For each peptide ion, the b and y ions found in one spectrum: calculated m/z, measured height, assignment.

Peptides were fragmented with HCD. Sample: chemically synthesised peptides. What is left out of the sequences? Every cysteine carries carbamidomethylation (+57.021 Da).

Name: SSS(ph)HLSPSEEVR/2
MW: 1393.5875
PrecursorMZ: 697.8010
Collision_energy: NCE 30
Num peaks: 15
175.119 7 y1
274.187 17 y2
403.230 5 y3
479.129 10 b4
527.270 47 y9^2+
532.273 3 y4
592.213 18 b5
610.769 6 y10^2+
619.305 5 y5
679.245 13 b6
716.357 71 y6
803.389 100 y7
916.473 34 y8
1053.532 3 y9
1121.415 3 b10

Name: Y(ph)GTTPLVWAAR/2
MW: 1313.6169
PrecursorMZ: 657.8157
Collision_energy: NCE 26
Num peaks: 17
175.119 3 y1
246.156 5 y2
301.058 5 b2
317.193 14 y3
402.106 11 b3
406.742 15 y7^2+
457.266 10 y8^2+
503.154 4 b4
503.272 36 y4
602.341 12 y5
713.291 2 b6
715.425 4 y6
812.478 100 y7
913.525 14 y8
998.438 2 b8
1014.573 2 y9
1071.595 2 y10

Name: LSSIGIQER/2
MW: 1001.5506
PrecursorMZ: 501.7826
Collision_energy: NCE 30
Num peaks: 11
175.119 7 y1
201.123 20 b2
288.155 5 b3
304.162 3 y2
358.208 4 y6^2+
432.220 12 y3
545.304 14 y4
602.326 100 y5
715.410 20 y6
802.442 56 y7
889.474 37 y8

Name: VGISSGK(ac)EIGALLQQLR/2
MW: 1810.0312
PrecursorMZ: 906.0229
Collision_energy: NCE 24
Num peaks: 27
175.119 18 y1
270.181 3 b3
288.203 11 y2
357.213 3 b4
416.262 20 y3
544.320 33 y4
657.404 27 y5
671.372 10 b7
727.920 4 y13^2+
770.488 25 y6
771.436 25 y14^2+
800.415 28 b8
827.978 5 y15^2+
841.525 19 y7
856.489 4 y16^2+
898.547 100 y8
913.499 35 b9
970.520 4 b10
1011.631 38 y9
1041.557 13 b11
1140.674 41 y10
1154.642 17 b12
1267.726 10 b13
1310.779 13 y11
1367.801 26 y12
1454.833 18 y13
1636.927 5 b16

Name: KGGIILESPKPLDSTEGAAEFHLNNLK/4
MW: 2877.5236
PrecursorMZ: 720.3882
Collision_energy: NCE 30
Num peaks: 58
147.113 38 y1
186.124 9 b2
260.197 12 y2
356.229 24 b4
369.716 31 y6^2+
374.240 9 y3
443.251 38 y7^2+
469.313 36 b5
488.283 33 y4
507.772 12 y8^2+
543.291 19 y9^2+
560.840 3 b11^2+
574.981 9 b17^3+
578.809 10 y10^2+
582.397 26 b6
601.367 55 y5
607.320 28 y11^2+
617.382 3 b12^2+
619.311 55 y17^3+
622.339 3 b19^3+
671.841 7 y12^2+
674.895 24 b13^2+
694.360 10 y19^3+
711.440 45 b7
718.411 3 b14^2+
722.365 17 y13^2+
723.371 29 y20^3+
738.426 52 y6
760.062 12 b22^3+
765.881 24 y14^2+
766.385 29 y21^3+
768.935 14 b15^2+
797.757 12 b23^3+
798.472 69 b8
804.080 16 y22^3+
823.394 45 y15^2+
833.457 14 b16^2+
835.771 10 b24^3+
861.967 28 b17^2+
873.785 22 b25^3+
879.936 14 y16^2+
885.494 41 y7
897.486 24 b18^2+
898.476 19 y25^3+
911.480 16 b26^3+
917.484 34 y26^3+
928.463 100 y17^2+
933.004 3 b19^2+
992.510 10 y18^2+
997.526 31 b20^2+
1014.537 36 y8
1023.620 28 b10
1041.037 7 y19^2+
1084.553 9 y20^2+
1085.574 38 y9
1156.611 10 y10
1213.632 22 y11
1342.675 9 y12

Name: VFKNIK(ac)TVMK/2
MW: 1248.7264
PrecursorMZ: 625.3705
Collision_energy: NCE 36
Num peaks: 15
147.113 58 y1
247.144 17 b2
278.153 49 y2
377.222 13 y3
478.269 32 y4
489.282 15 b4
502.302 31 y8^2+
575.836 7 y9^2+
602.366 6 b5
648.375 47 y5
761.459 35 y6
873.519 5 b7
875.502 100 y7
1003.597 67 y8
1150.665 5 y9

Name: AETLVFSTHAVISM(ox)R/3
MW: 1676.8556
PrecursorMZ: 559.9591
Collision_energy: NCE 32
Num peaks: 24
175.119 18 y1
201.087 93 b2
302.135 36 b3
311.173 4 y5^2+
322.154 4 y2
409.186 18 y3
415.219 36 b4
465.745 16 y8^2+
509.261 36 y9^2+
522.270 33 y4
582.795 100 y10^2+
621.339 33 y5
632.329 100 y11^2+
661.356 9 b6
688.871 24 y12^2+
692.376 40 y6
739.395 47 y13^2+
803.917 4 y14^2+
829.435 18 y7
930.483 11 y8
1017.515 13 y9
1057.531 2 b10
1164.583 11 y10
1263.651 4 y11

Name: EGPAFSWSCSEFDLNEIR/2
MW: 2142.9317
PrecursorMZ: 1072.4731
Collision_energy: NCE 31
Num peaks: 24
175.119 26 y1
187.071 7 b2
284.124 20 b3
288.203 34 y2
355.161 27 b4
417.246 13 y3
502.230 26 b5
531.289 28 y4
589.262 14 b6
644.373 61 y5
759.400 35 y6
775.341 8 b7
778.346 1 y12^2+
862.373 1 b8
906.468 38 y7
979.441 16 y16^2+
1007.952 2 y17^2+
1035.510 20 y8
1122.543 41 y9
1282.573 46 y10
1369.605 100 y11
1555.685 36 y12
1642.717 44 y13
1789.785 8 y14

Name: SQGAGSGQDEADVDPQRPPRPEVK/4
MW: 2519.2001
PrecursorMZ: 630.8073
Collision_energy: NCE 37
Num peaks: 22
147.113 2 y1
216.098 17 b2
246.181 3 y2
273.119 13 b3
344.156 2 b4
401.178 1 b5
401.903 2 y10^3+
472.277 2 y4
545.231 1 b7
602.352 100 y10^2+
659.865 6 y11^2+
709.399 17 y12^2+
766.913 17 y13^2+
788.317 2 b9
802.431 24 y14^2+
822.483 9 y7
866.952 12 y15^2+
924.466 18 y16^2+
988.495 3 y17^2+
1017.006 6 y18^2+
1089.033 1 y20^2+
1203.696 1 y10

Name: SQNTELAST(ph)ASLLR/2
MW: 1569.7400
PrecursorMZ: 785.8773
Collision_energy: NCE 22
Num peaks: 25
175.119 29 y1
216.098 51 b2
288.203 27 y2
330.141 14 b3
401.287 19 y3
431.188 18 b4
488.319 28 y4
559.356 17 y5
560.231 36 b5
673.315 32 b6
678.332 19 y12^2+
740.370 13 y6
742.361 5 y13^2+
744.352 32 b7
827.402 66 y7
831.384 12 b8
898.439 100 y8
1011.523 80 y9
1083.435 5 b10
1140.566 31 y10
1170.467 8 b11
1241.614 24 y11
1283.552 5 b12
1355.657 30 y12
1396.636 8 b13

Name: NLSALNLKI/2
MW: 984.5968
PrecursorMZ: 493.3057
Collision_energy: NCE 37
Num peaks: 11
132.102 8 y1
228.134 100 b2
260.197 63 y2
315.166 8 b3
373.281 18 y3
386.203 56 b4
487.324 22 y4
499.287 34 b5
600.408 14 y5
671.445 11 y6
758.477 41 y7

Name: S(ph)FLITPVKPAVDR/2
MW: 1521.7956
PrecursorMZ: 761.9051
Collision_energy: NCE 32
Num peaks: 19
175.119 14 y1
315.074 11 b2
343.203 2 y6^2+
428.158 34 b3
441.264 19 y8^2+
491.788 28 y9^2+
541.242 3 b4
548.330 10 y10^2+
557.304 23 y5
604.872 9 y11^2+
642.290 1 b5
678.406 6 y12^2+
685.399 9 y6
784.468 4 y7
881.520 100 y8
982.568 63 y9
1095.652 28 y10
1208.736 2 y11
1233.664 8 b11

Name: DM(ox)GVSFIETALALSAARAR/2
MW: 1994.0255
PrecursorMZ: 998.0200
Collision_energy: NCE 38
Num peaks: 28
175.119 91 y1
246.156 34 y2
263.070 100 b2
320.091 98 b3
402.257 4 y3
419.159 19 b4
464.788 8 y9^2+
473.294 8 y4
500.307 34 y10^2+
506.192 4 b5
544.331 8 y5
550.830 66 y11^2+
615.352 36 y12^2+
631.363 28 y6
671.894 23 y13^2+
744.448 30 y7
745.428 47 y14^2+
788.944 34 y15^2+
815.485 45 y8
838.478 13 y16^2+
866.989 38 y17^2+
928.569 32 y9
999.606 36 y10
1100.653 49 y11
1229.696 58 y12
1342.780 26 y13
1489.849 6 y14
1576.881 8 y15